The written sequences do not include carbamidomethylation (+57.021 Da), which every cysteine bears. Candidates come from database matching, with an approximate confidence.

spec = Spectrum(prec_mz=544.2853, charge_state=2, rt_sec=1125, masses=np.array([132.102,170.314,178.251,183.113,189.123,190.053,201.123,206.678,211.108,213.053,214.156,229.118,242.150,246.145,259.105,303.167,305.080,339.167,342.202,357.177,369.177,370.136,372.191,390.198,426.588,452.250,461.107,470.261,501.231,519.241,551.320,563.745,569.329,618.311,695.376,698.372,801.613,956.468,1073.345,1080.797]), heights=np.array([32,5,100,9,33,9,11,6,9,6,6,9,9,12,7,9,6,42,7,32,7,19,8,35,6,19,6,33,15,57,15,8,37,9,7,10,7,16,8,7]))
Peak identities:
* 132.102 = y1
* 189.123 = y2
* 303.167 = y3
* 618.311 = y6
* 242.150 = b2
* 470.261 = b4
* 956.468 = b9
* 452.250 = b4-H2O
* 214.156 = a2
* 342.202 = int(LVE)
Best candidate: QLVESDINGL [almost certain]
Elemental formula: C46H78N12O18; Calculated monoisotopic mass: 1086.5557 Da; Bond coverage: 5 of 9; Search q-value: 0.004; Observed mass: 1086.556 Da; Termini: one end was not made by the enzyme

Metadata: Origin (species): Homo sapiens. Digestion enzyme: trypsin. MS/MS on Orbitrap Fusion Lumos, fragmentation by HCD.